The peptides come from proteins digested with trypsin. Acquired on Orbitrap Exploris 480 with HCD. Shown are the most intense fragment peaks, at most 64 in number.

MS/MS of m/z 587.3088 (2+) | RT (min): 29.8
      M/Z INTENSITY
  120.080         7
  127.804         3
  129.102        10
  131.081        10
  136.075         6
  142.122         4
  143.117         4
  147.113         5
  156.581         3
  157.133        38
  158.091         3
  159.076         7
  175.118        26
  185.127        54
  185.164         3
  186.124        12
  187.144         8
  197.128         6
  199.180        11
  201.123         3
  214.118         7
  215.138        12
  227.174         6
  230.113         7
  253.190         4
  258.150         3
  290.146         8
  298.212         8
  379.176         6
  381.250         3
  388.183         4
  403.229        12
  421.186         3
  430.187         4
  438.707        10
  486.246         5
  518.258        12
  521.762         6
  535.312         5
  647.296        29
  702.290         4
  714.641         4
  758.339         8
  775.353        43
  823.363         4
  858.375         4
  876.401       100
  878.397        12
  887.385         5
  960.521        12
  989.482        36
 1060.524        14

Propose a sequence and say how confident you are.
LAITQEDIDR
Reliability: 0.99

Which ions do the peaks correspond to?
175.12 is y1, 290.15 is y2, 403.23 is y3, 518.26 is y4, 647.30 is y5, 775.35 is y6, 388.18 is y6++, 876.40 is y7, 438.71 is y7++, 989.48 is y8, 1060.52 is y9, 185.13 is b2, 298.21 is b3, 158.09 is y1-NH3, 758.34 is y6-NH3, 379.18 is y6-H2O++, 430.19 is y7-NH3++, 486.25 is y8-H2O++, 521.76 is y9-H2O++, 381.25 is b4-H2O, 157.13 is a2, 187.14 is int(IT-CO), 197.13 is int(IT-H2O), 215.14 is int(IT), 230.11 is int(TQ)